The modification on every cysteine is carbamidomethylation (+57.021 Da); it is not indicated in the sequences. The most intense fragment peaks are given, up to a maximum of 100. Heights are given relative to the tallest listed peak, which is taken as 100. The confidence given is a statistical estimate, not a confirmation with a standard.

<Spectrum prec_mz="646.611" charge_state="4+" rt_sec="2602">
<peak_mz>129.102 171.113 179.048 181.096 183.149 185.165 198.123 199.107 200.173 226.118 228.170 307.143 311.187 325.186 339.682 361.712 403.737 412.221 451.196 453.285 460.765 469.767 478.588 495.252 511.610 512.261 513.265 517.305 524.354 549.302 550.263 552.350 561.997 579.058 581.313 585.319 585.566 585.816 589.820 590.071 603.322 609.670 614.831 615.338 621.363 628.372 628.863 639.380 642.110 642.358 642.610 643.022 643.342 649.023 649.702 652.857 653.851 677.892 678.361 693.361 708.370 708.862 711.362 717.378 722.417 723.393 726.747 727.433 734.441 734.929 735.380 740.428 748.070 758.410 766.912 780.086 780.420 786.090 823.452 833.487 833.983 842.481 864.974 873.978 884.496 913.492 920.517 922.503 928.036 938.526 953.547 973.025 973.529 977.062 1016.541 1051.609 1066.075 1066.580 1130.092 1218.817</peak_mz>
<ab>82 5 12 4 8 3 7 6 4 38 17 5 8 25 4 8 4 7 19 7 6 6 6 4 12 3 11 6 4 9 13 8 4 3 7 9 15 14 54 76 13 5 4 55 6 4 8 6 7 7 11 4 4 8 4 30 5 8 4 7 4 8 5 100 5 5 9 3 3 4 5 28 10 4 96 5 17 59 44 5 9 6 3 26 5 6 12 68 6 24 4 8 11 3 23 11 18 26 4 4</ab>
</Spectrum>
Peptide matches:
- KVPQVSTPTLVEVSRNLGKVGSKC - 0.99
Modified residues: only the fixed ones; Bond coverage: 17 of 23; Protein: Albumin (ALB, P02768); Position in protein: 438-461; Taxon: Homo sapiens; Residues whose order the peaks leave open: K1-V2, P3-Q4, S14-L17, G21-S22
Fragment annotation:
ion	m/z
y1+	179.048
y2+	307.143
y4+	451.196
y5+	550.263
y6+	678.361
y6++	339.682
y7+	735.380
y11++	603.322
y12++	652.857
y13++	717.378
y13+++	478.588
y14++	766.912
y14+++	511.610
y15++	823.452
y15+++	549.302
y16++	873.978
y17++	922.503
y17+++	615.338
y18++	973.025
y18+++	649.023
y19++	1016.541
y20++	1066.075
y22+++	786.090
y22++++	589.820
b2+	228.170
b4+	453.285
b5+	552.350
b6+	639.380
b7+	740.428
b9+	938.526
b9++	469.767
b10+	1051.609
b18++	953.547
y13-H2O++	708.370
y13-NH3++	708.862
y16-H2O++	864.974
y17-H2O++	913.492
b6-H2O+	621.363
b6-H2O++	311.187
b7-H2O+	722.417
b7-NH3+	723.393
b7-H2O++	361.712
b9-H2O+	920.517
b9-H2O++	460.765
b10-H2O++	517.305
a2+	200.173
a5+	524.354
precursor-H2O++++	642.110
precursor-NH3++++	642.358
int(LG)	171.113
int(TP-H2O)	181.096
int(PQ-CO)	198.123
int(TP)	199.107
int(PQ)	226.118
int(VPQ)	325.186
int(PQVS)	412.221
int(PQVST)	513.265
y22++++ M+1	590.071
precursor-NH3++++ M+1	642.610
y18++ M+1	973.529
y20++ M+1	1066.580

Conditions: Sample origin: Homo sapiens. The peptide ions were fragmented by HCD.